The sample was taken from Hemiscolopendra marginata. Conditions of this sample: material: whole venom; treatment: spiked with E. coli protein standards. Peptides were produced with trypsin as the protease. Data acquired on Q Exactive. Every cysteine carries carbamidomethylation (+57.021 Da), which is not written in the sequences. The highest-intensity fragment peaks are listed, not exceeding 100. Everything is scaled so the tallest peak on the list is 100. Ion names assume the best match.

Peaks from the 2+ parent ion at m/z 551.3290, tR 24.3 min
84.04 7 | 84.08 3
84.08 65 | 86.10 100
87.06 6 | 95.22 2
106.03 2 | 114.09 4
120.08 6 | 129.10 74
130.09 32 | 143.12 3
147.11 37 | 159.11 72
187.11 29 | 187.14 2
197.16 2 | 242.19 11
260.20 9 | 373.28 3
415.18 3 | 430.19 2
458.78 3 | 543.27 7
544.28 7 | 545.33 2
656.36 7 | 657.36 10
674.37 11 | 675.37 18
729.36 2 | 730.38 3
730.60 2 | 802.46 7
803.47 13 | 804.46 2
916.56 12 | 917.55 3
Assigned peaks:
imm. E-H2O: 84.04
imm. K-NH3: 84.08
imm. L/I: 86.10
y1-H2O: 129.10
y1-NH3: 130.09
y1: 147.11
a2: 159.11
b2: 187.11
y2-H2O: 242.19
y2: 260.20
y3: 373.28
internal-EGDI: 415.18
internal-KEGD: 430.19
y5: 545.33
y6-H2O: 656.36
y6: 674.37
b7: 729.36
y7: 802.46
ID: SVLKEGDILK, 0.99
PTMs: none
Molecular formula: C49H88N12O16
Theoretical neutral mass: 1100.6441 Da
Precursor mass error: -0.6 ppm
Share of listed intensity explained: 81%
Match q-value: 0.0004